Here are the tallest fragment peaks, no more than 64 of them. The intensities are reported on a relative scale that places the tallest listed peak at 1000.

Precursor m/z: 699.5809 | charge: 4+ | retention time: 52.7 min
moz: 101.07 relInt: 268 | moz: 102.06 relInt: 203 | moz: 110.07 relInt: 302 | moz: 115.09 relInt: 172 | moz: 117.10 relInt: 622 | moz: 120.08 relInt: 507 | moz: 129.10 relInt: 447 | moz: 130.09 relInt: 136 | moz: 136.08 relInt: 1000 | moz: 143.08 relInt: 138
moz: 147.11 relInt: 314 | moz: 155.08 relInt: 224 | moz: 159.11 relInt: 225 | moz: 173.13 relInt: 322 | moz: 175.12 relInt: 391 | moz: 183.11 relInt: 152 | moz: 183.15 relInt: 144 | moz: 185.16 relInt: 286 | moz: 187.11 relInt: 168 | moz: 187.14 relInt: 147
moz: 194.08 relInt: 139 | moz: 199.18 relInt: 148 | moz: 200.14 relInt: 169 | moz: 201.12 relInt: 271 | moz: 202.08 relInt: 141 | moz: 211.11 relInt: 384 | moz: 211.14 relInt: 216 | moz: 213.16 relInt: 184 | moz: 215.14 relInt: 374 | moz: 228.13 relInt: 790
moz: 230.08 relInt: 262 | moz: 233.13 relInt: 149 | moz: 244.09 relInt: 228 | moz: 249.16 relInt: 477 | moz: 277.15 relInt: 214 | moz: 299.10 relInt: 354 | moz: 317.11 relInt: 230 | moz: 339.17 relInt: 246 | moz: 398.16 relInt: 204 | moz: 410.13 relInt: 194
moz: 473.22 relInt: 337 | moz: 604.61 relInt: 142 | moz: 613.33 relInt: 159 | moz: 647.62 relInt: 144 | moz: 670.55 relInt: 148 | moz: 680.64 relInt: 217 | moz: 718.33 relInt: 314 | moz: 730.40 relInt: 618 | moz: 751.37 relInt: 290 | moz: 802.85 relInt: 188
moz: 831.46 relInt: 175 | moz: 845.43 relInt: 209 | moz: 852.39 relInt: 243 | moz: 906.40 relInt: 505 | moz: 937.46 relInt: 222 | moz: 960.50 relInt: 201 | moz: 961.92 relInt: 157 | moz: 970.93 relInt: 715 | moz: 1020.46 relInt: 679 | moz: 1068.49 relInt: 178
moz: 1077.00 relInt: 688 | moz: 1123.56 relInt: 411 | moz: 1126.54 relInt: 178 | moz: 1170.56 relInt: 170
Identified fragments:
* 175.12 = y1 +R
* 730.40 = y6
* 845.43 = y7 +D
* 906.40 = y15²⁺
* 604.61 = y15³⁺
* 970.93 = y16²⁺ +E
* 647.62 = y16³⁺
* 1020.46 = y17²⁺ +V
* 680.64 = y17³⁺
* 1077.00 = y18²⁺ +L
* 718.33 = y18³⁺
* 1126.54 = y19²⁺ +V
* 228.13 = b2 +VQ
* 961.92 = y16-H2O²⁺
* 1068.49 = y18-NH3²⁺
* 211.11 = b2-NH3
* 200.14 = a2
* 159.11 = int SV-CO
* 185.16 = int VL-CO
* 187.11 = int SV
* 187.14 = int IT-CO
* 202.08 = int NS
* 213.16 = int VL
* 215.14 = int IT
* 230.08 = int DN
* 244.09 = int QD
* 299.10 = int DNS-H2O
* 317.11 = int DNS
* 101.07 = imm. Q
* 102.06 = imm. E
* 110.07 = imm. H
* 120.08 = imm. F
Putative peptide: VQDNSVLVEGNHEEREDDHGFITR [90%]
Modified residues: none | Precursor mass error: +1.4 ppm | Share of listed intensity explained: 55% | Bond coverage: 9 of 23 | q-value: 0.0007 | Protein match: Heat shock protein 23 (Hsp23, P02516) | Organism: Drosophila melanogaster | Stretches of unproven order: V1-Q2, D3-S5, G10-D17, H19-T23

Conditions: organism=Drosophila melanogaster. Proteins were digested with trypsin. Instrument: Q Exactive, HCD.